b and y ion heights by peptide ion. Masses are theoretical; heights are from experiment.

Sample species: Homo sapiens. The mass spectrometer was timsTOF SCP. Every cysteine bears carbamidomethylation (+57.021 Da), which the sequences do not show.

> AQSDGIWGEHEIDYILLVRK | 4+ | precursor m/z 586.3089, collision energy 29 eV
515.366 46 y(4)
628.450 84 y(5)
741.535 80 y(6)
792.941 100 y(13)^2
885.981 41 y(14)^2

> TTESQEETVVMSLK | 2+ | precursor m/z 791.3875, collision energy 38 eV
332.145 34 b(3)
347.229 70 y(3)
419.177 31 b(4)
478.269 48 y(4)
547.236 46 b(5)
577.338 100 y(5)
676.278 12 b(6)
676.406 44 y(6)
777.454 35 y(7)
805.321 72 b(7)
906.369 29 b(8)
906.496 33 y(8)
1035.539 38 y(9)
1250.630 25 y(11)

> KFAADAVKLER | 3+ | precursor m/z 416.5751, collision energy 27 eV
304.162 51 y(2)
322.708 66 y(5)^2
347.208 38 b(3)
415.740 60 y(7)^2
416.240 48 b(8)^2
417.246 47 y(3)
418.245 100 b(4)
451.259 60 y(8)^2
486.777 65 y(9)^2
533.272 39 b(5)
545.341 96 y(4)
560.311 83 y(10)^2
604.309 64 b(6)
644.409 51 y(5)
703.377 25 b(7)
715.446 18 y(6)
830.473 38 y(7)
831.472 28 b(8)
901.510 28 y(8)
972.547 36 y(9)

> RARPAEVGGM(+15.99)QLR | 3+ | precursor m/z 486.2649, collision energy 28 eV
384.247 56 b(3)
416.262 33 y(3)
419.238 88 b(8)^2
447.749 100 b(9)^2
585.296 88 b(11)^2
620.318 37 y(5)
650.843 69 y(12)^2
677.340 52 y(6)
776.408 36 y(7)
1073.541 34 y(10)

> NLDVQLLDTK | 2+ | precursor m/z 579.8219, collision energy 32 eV
248.160 59 y(2)
343.161 100 b(3)
476.271 68 y(4)
683.372 40 b(6)
717.414 41 y(6)
816.483 27 y(7)
931.509 47 y(8)

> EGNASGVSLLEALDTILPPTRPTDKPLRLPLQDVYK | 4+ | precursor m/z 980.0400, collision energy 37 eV
301.114 36 b(3)
372.151 100 b(4)
459.183 36 b(5)
516.205 32 b(6)
615.273 34 b(7)
702.305 47 b(8)
735.446 69 y(12)^2
1057.516 28 b(11)

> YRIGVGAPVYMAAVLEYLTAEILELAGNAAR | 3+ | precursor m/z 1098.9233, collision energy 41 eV
431.236 93 y(4)
488.258 96 y(5)
559.295 61 y(6)
672.379 52 y(7)
717.404 100 b(7)
914.505 58 y(9)
1034.550 61 b(19)^2
1156.632 74 y(11)
1191.132 96 b(22)^2
1191.622 44 y(22)^2

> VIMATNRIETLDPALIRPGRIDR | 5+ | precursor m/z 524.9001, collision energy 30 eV
344.200 26 b(3)
403.230 35 y(3)
583.859 60 y(10)^2
616.353 39 y(5)
621.847 49 b(11)^2
632.386 100 y(11)^2
746.441 24 y(13)^2
786.429 28 b(7)
796.965 35 y(14)^2
861.487 31 y(15)^2
1204.663 22 y(21)^2

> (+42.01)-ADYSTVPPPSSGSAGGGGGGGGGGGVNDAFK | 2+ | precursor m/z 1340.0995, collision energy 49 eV
294.181 53 y(2)
392.145 100 b(3)
479.177 50 b(4)
580.225 50 b(5)
594.288 55 y(5)
679.293 35 b(6)
750.378 33 y(7)
776.346 20 b(7)
807.400 30 y(8)
978.464 27 y(11)
1206.550 39 y(15)

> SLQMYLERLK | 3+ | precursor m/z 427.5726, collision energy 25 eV
201.123 52 b(2)
329.182 34 b(3)
329.716 58 y(5)^2
416.298 29 y(3)
476.768 53 y(7)^2
540.797 32 y(8)^2
545.341 100 y(4)
597.339 67 y(9)^2
658.425 49 y(5)
821.488 25 y(6)
952.528 38 y(7)
1080.587 25 y(8)

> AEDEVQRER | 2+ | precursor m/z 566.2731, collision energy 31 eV
304.162 75 y(2)
316.114 56 b(3)
445.157 71 b(4)
460.263 52 y(3)
544.225 61 b(5)
588.321 62 y(4)
687.390 100 y(5)
816.432 29 y(6)
828.385 39 b(7)
931.459 70 y(7)
957.427 91 b(8)
1060.502 8 y(8)

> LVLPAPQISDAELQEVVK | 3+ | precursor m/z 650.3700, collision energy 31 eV
423.297 62 b(4)
474.292 96 y(4)
494.334 55 b(5)
591.386 74 b(6)
602.351 100 y(5)
615.832 65 y(11)^2
715.435 78 y(6)
719.445 56 b(7)
728.388 87 y(13)^2
812.433 96 y(15)^2
844.477 82 y(7)
868.975 54 y(16)^2
915.515 74 y(8)
1030.542 22 y(9)
1117.573 61 y(10)
1347.752 40 b(13)

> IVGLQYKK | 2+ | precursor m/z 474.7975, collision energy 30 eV
438.271 49 y(3)
511.324 100 b(5)
566.330 32 y(4)
736.435 83 y(6)
835.504 48 y(7)